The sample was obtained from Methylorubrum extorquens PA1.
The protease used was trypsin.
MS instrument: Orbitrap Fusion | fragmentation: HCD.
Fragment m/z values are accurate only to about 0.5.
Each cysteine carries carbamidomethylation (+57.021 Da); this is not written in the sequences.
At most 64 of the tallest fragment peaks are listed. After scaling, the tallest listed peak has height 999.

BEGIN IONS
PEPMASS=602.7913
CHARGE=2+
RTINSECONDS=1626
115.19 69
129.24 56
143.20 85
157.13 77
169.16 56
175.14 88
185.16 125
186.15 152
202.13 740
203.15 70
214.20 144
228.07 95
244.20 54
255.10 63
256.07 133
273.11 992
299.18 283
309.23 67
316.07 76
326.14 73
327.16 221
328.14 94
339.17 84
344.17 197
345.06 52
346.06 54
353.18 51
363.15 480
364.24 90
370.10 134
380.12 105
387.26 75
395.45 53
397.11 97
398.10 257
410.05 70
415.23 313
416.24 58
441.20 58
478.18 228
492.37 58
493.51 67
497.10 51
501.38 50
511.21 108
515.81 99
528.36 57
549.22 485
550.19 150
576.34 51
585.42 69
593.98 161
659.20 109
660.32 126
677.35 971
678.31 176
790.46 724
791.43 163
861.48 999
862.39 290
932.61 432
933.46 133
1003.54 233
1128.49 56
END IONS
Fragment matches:
| m/z | ion |
|---|---|
| 175.14 | y1 +R |
| 363.15 | y3 +GM |
| 478.18 | y4 +D |
| 549.22 | y5 +A |
| 677.35 | y6 +Q |
| 339.17 | y6++ |
| 790.46 | y7 +I |
| 861.48 | y8 +A |
| 932.61 | y9 +A |
| 1003.54 | y10 +A |
| 202.13 | b2 +SN |
| 273.11 | b3 +A |
| 344.17 | b4 +A |
| 415.23 | b5 +A |
| 528.36 | b6 +I |
| 157.13 | y1-H2O |
| 660.32 | y6-NH3 |
| 185.16 | b2-NH3 |
| 255.10 | b3-H2O |
| 256.07 | b3-NH3 |
| 326.14 | b4-H2O |
| 327.16 | b4-NH3 |
| 397.11 | b5-H2O |
| 398.10 | b5-NH3 |
| 511.21 | b6-NH3 |
| 387.26 | a5 |
| 593.98 | parent-H2O++ |
| 364.24 | y3 M+1 |
| 416.24 | b5 M+1 |
| 550.19 | y5 M+1 |
| 678.31 | y6 M+1 |
| 791.43 | y7 M+1 |
| 862.39 | y8 M+1 |
| 933.46 | y9 M+1 |
Top candidate: SNAAAIQADGMR - confident, 99%
Mods: none
Theoretical neutral mass: 1203.5666 Da
Error: +1.2 ppm
Explained intensity: 79%
Bonds covered: 9 of 11
Species: Methylorubrum extorquens
Neutral mass: 1203.568 Da